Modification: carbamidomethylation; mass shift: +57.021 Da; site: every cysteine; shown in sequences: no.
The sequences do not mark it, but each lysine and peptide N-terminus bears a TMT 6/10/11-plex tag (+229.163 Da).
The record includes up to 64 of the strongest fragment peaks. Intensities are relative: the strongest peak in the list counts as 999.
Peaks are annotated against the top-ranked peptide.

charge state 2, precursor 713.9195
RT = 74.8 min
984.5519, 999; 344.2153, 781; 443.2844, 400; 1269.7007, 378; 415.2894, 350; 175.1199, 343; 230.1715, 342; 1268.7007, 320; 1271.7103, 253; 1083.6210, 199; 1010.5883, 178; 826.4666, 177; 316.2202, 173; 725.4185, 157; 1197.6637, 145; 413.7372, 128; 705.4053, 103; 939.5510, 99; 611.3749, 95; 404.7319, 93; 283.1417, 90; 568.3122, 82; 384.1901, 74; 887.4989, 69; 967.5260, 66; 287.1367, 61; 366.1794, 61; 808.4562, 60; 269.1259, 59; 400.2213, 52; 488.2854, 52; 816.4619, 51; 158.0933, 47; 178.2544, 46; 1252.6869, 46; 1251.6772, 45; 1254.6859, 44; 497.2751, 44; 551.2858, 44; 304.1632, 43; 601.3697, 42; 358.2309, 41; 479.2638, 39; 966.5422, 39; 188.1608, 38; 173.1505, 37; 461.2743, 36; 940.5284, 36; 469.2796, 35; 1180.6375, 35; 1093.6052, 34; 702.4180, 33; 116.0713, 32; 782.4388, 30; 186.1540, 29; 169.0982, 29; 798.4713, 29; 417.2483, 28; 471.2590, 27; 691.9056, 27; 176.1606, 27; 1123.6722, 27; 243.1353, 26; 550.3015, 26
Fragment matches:
175.1199 y1 +R
304.1632 y2 +E
417.2483 y3 +I
488.2854 y4 +A
601.3697 y5 +L
702.4180 y6 +T
816.4619 y7 +N
887.4989 y8 +A
984.5519 y9 +P
1083.6210 y10 +V
344.2153 b1 +N
443.2844 b2 +V
611.3749 b4 +PA
725.4185 b5 +N
826.4666 b6 +T
939.5510 b7 +L
1010.5883 b8 +A
1123.6722 b9 +I
158.0933 y1-NH3
287.1367 y2-NH3
400.2213 y3-NH3
471.2590 y4-NH3
966.5422 y9-H2O
967.5260 y9-NH3
808.4562 b6-H2O
316.2202 a1
415.2894 a2
798.4713 a6
705.4053 precursor-NH3²⁺
169.0982 internal-PA
243.1353 internal-IE
283.1417 internal-PAN
384.1901 internal-PANT
497.2751 internal-PANTL
568.3122 internal-PANTLA
230.1715 cleaved tag
Ranked matches:
#1 NVPANTLAIER, confident
Mods: only the fixed ones | Elemental formula: C59[13C]4H108N17[15N]O19 | Error: +7.1 ppm | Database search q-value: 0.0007 | Order taken from the database: none

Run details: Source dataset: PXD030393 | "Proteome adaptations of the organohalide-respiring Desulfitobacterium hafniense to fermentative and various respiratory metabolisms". Organism(s): Desulfitobacterium hafniense DCB-2. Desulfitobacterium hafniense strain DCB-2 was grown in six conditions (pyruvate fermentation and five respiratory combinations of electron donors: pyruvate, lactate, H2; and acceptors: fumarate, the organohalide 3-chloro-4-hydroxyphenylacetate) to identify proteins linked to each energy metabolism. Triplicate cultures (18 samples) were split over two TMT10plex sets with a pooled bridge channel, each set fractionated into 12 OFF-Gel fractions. Sample conditions: strain: DCB-2; material: cells; extract: OFF-Gel peptide fraction; fraction: 08. The peptides come from proteins digested with trypsin. Tandem mass spectra were obtained on Orbitrap Fusion Lumos by means of HCD fragmentation.